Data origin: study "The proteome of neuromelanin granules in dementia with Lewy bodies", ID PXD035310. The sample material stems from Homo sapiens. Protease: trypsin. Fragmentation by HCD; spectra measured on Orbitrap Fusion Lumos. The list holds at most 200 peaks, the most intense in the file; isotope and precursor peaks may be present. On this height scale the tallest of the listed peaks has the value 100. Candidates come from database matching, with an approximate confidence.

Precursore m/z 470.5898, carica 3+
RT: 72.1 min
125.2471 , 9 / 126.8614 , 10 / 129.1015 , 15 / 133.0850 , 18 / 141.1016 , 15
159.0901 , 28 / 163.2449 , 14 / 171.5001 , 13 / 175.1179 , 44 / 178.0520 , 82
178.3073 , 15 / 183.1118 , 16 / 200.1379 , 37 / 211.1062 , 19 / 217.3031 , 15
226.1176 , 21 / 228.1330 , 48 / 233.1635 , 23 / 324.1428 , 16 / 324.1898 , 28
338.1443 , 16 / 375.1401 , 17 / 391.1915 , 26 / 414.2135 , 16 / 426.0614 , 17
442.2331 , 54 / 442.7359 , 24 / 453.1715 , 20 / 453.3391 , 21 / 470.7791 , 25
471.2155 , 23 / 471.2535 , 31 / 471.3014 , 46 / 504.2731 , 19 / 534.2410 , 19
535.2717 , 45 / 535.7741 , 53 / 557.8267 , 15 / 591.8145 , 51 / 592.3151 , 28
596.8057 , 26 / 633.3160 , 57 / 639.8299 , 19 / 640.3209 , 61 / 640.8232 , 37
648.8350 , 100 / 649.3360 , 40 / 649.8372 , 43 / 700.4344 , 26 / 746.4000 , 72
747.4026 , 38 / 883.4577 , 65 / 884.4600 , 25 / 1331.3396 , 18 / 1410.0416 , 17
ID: INLWHLEITDR
Probability: 99%
Molecular formula: C64H100N18O18 | Mass error: +0.9 ppm | Backbone bonds with an ion: 9 of 10 | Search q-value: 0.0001
Assignments: 175.12 -> y1; 391.19 -> y3; 504.27 -> y4; 633.32 -> y5; 746.40 -> y6; 883.46 -> y7; 442.23 -> y7 2+; 535.27 -> y8 2+; 591.81 -> y9 2+; 648.84 -> y10 2+; 228.13 -> b2; 639.83 -> y10-H2O 2+; 640.32 -> y10-NH3 2+; 211.11 -> b2-NH3; 324.19 -> b3-NH3; 200.14 -> a2; 324.14 -> int. WH; 414.21 -> int. NLW; 159.09 -> imm(W); 442.74 -> y7 2+ isotope; 535.77 -> y8 2+ isotope; 592.32 -> y9 2+ isotope; 640.82 -> y10-NH3 2+ isotope; 649.34 -> y10 2+ isotope; 649.84 -> y10 2+ 2nd isotope; 747.40 -> y6 isotope; 884.46 -> y7 isotope